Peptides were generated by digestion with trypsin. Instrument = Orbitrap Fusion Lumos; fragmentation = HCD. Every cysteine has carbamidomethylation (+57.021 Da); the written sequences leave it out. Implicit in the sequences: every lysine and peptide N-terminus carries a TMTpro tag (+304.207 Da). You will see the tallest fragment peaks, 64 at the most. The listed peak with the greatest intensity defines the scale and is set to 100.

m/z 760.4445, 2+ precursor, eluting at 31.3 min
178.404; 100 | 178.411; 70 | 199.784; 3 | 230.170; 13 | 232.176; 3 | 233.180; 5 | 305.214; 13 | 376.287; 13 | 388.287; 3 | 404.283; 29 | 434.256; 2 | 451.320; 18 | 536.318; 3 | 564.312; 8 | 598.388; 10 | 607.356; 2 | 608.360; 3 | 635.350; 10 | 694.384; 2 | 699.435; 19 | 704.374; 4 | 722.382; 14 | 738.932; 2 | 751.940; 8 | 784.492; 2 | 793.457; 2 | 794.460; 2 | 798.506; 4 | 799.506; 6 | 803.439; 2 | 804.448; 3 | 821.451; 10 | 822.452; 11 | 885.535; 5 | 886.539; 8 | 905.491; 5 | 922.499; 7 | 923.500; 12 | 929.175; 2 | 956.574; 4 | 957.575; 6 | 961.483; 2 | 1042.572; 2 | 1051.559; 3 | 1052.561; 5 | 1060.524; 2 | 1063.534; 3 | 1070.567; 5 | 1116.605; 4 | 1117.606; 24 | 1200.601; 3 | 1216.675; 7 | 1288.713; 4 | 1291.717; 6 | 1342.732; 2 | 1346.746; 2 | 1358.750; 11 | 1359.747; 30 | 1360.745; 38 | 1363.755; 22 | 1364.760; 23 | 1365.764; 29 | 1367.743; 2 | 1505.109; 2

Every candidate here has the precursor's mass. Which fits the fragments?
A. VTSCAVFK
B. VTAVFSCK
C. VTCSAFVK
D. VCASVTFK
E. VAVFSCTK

Candidate D: VCASVTFK. Ion types: b and y; matched: 5 for A, 3 for B, 3 for C, 13 for D and 3 for E.

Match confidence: 0.99
Fragment annotation:
mz,ion
305.21,intact tag
376.29,a1
404.28,b1
451.32,y1
536.32,a2
564.31,b2
598.39,y2
607.36,a3
635.35,b3
694.38,a4
699.44,y3
704.37,b4-H2O
722.38,b4
793.46,a5
798.51,y4
803.44,b5-H2O
821.45,b5
885.54,y5
922.50,b6
956.57,y6
1051.56,b7-H2O
1116.61,y7